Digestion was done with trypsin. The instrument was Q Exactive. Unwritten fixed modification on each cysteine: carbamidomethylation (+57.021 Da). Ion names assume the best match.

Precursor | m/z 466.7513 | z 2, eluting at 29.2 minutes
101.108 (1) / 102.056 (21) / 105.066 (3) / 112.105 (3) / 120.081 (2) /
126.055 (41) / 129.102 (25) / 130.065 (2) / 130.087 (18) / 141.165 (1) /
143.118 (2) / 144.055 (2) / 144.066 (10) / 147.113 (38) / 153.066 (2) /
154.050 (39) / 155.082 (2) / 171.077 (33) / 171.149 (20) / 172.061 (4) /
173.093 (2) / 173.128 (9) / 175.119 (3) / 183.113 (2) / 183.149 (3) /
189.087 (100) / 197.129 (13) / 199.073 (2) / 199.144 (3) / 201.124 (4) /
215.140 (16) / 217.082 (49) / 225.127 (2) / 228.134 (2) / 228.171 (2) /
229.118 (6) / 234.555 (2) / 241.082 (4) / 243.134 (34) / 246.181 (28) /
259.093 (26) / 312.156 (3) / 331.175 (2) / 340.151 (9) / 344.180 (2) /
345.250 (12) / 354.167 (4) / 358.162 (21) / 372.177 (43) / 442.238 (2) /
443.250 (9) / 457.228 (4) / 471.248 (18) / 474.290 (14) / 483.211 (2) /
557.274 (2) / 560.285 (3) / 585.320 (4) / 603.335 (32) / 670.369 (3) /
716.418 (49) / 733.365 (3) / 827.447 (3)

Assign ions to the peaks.
| m/z | ion |
|---|---|
| 147.113 | y1 |
| 246.181 | y2 |
| 345.250 | y3 |
| 474.290 | y4 |
| 603.335 | y5 |
| 716.418 | y6 |
| 217.082 | b2 |
| 129.102 | y1-H2O |
| 130.087 | y1-NH3 |
| 228.171 | y2-H2O |
| 585.320 | y5-H2O |
| 827.447 | y7-H2O |
| 199.073 | b2-H2O |
| 312.156 | b3-H2O |
| 189.087 | a2 |
| 171.149 | internal VV-CO |
| 199.144 | internal VV |
| 201.124 | internal EV-CO |
| 215.140 | internal EI-CO |
| 229.118 | internal EV |
| 241.082 | internal EE-H2O |
| 243.134 | internal EI |
| 259.093 | internal EE |
| 340.151 | internal EEV-H2O |
| 354.167 | internal EIE-H2O |
| 358.162 | internal EEV |
| 372.177 | internal EIE |
| 457.228 | internal EEVV |
| 471.248 | internal IEEV |
| 101.108 | imm K |
| 102.056 | imm E |

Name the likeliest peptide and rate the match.
SEIEEVVK
P(correct): 0.99

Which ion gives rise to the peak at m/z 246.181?
The peak at m/z 246.181 belongs to y2, i.e. the last 2 residues (VK), charge 1+.

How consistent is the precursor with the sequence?
Error +1.9 ppm vs. calculated m/z 466.7504.